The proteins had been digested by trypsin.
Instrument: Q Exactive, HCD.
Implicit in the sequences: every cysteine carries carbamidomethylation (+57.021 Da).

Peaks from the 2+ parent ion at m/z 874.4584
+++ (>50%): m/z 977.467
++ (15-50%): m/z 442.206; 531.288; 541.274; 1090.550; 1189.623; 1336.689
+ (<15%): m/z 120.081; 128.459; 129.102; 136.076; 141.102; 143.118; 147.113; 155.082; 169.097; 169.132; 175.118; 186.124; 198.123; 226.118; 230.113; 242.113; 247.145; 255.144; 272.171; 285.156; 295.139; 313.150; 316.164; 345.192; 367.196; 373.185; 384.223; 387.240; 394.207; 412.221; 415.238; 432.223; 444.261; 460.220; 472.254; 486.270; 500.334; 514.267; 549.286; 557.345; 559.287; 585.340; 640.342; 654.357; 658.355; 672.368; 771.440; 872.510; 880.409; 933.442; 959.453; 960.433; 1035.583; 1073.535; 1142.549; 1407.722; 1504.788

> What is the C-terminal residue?
R, that is, arginine.

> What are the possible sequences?
VSGPAFVLPSFDGTTPR
Confidence in the match: very strong

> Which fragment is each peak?
977.467 y9
1090.550 y10
531.288 y5
1189.623 y11
1336.689 y12
541.274 b6-H2O
559.287 b6
313.150 int SGPA
226.118 b3-H2O
316.164 int PAF
169.097 b2-H2O
514.267 y5-NH3
120.081 imm F
242.113 int SGP
175.118 y1
412.221 b5
272.171 y2
880.409 y8
658.355 b7
394.207 b5-H2O
373.185 int GPAF
959.453 y9-H2O
384.223 a5
640.342 b7-H2O
1407.722 y13
771.440 b8
1504.788 y14
155.082 int GP
247.145 int FV
255.144 y2-NH3
1073.535 y10-NH3
960.433 y9-NH3

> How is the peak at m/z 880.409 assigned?
It is y8 at m/z 880.409: the last 8 residues (SFDGTTPR), charge 1+.

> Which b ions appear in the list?
b5, b6, b7 and b8.